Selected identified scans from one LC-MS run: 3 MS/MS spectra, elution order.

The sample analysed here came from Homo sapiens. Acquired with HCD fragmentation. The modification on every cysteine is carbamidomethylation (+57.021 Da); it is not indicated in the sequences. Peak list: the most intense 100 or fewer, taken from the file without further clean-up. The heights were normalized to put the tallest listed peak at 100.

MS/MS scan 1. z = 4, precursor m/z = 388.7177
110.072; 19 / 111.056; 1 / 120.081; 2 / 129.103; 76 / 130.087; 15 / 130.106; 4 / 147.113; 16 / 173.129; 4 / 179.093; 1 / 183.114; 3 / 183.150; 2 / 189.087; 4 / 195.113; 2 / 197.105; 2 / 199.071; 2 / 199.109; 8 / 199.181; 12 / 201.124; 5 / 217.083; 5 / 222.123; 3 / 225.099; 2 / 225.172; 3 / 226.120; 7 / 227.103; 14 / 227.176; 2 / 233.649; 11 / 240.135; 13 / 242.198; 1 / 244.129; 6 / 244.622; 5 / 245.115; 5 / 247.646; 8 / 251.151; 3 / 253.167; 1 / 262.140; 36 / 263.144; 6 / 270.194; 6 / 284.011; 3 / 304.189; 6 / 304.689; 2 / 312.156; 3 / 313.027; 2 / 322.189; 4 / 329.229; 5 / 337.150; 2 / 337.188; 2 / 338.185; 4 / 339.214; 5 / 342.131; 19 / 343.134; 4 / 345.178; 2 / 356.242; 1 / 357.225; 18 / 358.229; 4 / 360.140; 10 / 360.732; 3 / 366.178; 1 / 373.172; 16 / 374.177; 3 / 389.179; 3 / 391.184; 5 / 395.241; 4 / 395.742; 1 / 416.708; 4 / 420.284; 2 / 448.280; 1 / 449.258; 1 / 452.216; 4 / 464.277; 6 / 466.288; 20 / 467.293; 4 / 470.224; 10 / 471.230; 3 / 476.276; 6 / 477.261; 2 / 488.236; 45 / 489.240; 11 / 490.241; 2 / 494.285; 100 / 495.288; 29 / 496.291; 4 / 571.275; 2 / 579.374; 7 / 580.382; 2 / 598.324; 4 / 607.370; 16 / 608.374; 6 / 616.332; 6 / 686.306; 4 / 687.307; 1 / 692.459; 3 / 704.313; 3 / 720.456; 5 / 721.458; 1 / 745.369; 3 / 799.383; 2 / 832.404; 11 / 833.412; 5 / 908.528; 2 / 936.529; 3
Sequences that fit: {"RLSHLLSEKPEDK": "99%"}
Monoisotopic mass: 1550.8417 Da
Source protein: FAST kinase domain-containing protein 4 (TBRG4, Q969Z0)
Position in protein: 106-118
Fragment ions:
mz,ion
110.072,immonium H
129.103,y1-H2O
130.087,y1-NH3
130.106,y1-H2O 13C
147.113,y1
173.129,int(LS-CO)
183.114,int(LS-H2O)
189.087,int(SE-CO)
197.105,int(SH-CO)
199.071,int(SE-H2O)
199.109,int(PE-CO)
199.181,int(LL-CO)
201.124,int(LS)
217.083,int(SE)
225.099,int(SH)
227.103,int(PE)
227.176,int(LL)
242.198,a2
244.129,y2-H2O
244.622,y4^2
245.115,y2-NH3
247.646,b4^2
251.151,int(HL)
253.167,b2-NH3
262.140,y2
263.144,y2 13C
270.194,b2
304.189,b5^2
304.689,b5^2 13C
329.229,a3
338.185,int(LSH)
339.214,b3-H2O
342.131,int(PED)
343.134,int(PED) 13C
345.178,int(SEK)
357.225,b3
358.229,b3 13C
360.732,b6^2
373.172,y3-H2O
374.177,y3-H2O 13C
391.184,y3
395.241,b7-H2O^2
395.742,b7-H2O^2 13C
416.708,y7^2
466.288,a4
467.293,a4 13C
470.224,y4-H2O
471.230,y4-H2O 13C
476.276,b4-H2O
477.261,b4-NH3
488.236,y4
489.240,y4 13C
490.241,y4 13C2
494.285,b4
495.288,b4 13C
496.291,b4 13C2
579.374,a5
580.382,a5 13C
598.324,y10^2
607.370,b5
608.374,b5 13C
616.332,y5
692.459,a6
720.456,b6
721.458,b6 13C
745.369,y6
832.404,y7
833.412,y7 13C
908.528,a8
936.529,b8

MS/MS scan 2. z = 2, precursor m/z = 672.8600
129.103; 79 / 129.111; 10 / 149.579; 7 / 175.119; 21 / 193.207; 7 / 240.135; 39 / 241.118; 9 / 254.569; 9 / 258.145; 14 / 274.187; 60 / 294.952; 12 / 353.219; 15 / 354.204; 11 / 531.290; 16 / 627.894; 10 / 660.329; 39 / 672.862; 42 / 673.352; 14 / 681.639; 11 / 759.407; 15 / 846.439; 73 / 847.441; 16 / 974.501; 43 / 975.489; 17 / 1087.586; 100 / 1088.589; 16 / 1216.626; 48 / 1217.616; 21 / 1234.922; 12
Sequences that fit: {"KELQSVEQEVR": "99%"}
Monoisotopic mass: 1343.7045 Da
Source protein: FAST kinase domain-containing protein 4 (TBRG4, Q969Z0)
Position in protein: 163-173
Fragment ions:
mz,ion
175.119,y1
240.135,b2-H2O
241.118,b2-NH3
258.145,b2
274.187,y2
353.219,b3-H2O
354.204,b3-NH3
531.290,y4
660.329,y5
672.862,prec^2
759.407,y6
846.439,y7
847.441,y7 13C
974.501,y8
1087.586,y9
1088.589,y9 13C
1216.626,y10

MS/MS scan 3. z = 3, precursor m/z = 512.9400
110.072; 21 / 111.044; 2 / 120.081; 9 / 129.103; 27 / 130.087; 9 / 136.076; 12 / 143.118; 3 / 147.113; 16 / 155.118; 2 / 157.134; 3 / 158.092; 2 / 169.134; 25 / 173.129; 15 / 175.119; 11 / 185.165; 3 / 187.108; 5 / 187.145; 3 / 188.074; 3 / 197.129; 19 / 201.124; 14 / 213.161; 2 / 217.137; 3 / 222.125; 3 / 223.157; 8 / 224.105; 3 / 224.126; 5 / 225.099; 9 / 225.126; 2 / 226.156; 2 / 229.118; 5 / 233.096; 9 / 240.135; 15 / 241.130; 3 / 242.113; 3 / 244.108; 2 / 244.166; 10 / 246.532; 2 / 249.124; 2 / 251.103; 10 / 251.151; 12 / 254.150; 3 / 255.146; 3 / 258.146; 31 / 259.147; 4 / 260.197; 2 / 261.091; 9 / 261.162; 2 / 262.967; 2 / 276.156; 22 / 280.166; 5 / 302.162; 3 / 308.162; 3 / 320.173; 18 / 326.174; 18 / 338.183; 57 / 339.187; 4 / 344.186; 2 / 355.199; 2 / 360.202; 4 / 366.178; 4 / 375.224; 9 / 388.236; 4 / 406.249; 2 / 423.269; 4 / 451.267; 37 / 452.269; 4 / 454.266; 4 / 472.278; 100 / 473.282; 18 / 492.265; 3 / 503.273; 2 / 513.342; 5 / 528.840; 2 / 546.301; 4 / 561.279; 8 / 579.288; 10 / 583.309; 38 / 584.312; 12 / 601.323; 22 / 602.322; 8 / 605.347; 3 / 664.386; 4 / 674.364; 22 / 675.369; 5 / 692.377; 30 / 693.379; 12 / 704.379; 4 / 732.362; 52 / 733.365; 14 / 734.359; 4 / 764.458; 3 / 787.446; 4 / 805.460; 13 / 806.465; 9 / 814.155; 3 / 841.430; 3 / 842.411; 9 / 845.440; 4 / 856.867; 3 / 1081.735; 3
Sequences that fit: {"ISHLPGSLMEPVEK": "99%"}
Monoisotopic mass: 1535.8018 Da
Source protein: FAST kinase domain-containing protein 4 (TBRG4, Q969Z0)
Position in protein: 47-60
Fragment ions:
mz,ion
110.072,immonium H
129.103,y1-H2O
130.087,y1-NH3
147.113,y1
169.134,int(PV-CO)
173.129,a2
197.129,int(PV)
201.124,b2
223.157,int(HL-CO)
224.105,int(PGS-H2O)
225.099,int(SH)
229.118,int(VE)
233.096,int(ME-CO)
242.113,int(PGS)
251.151,int(HL)
258.146,y2-H2O
259.147,y2-H2O 13C
261.091,int(ME)
276.156,y2
308.162,int(EPV-H2O)
320.173,b3-H2O
326.174,int(EPV)
338.183,b3
339.187,b3 13C
355.199,int(LPGS)
375.224,y3
451.267,b4
452.269,b4 13C
454.266,y4-H2O
472.278,y4
473.282,y4 13C
583.309,y5-H2O
584.312,y5-H2O 13C
601.323,y5
602.322,y5 13C
605.347,b6
674.364,b7-H2O
675.369,b7-H2O 13C
692.377,b7
693.379,b7 13C
732.362,y6
733.365,y6 13C
787.446,b8-H2O
805.460,b8
806.465,b8 13C
845.440,y7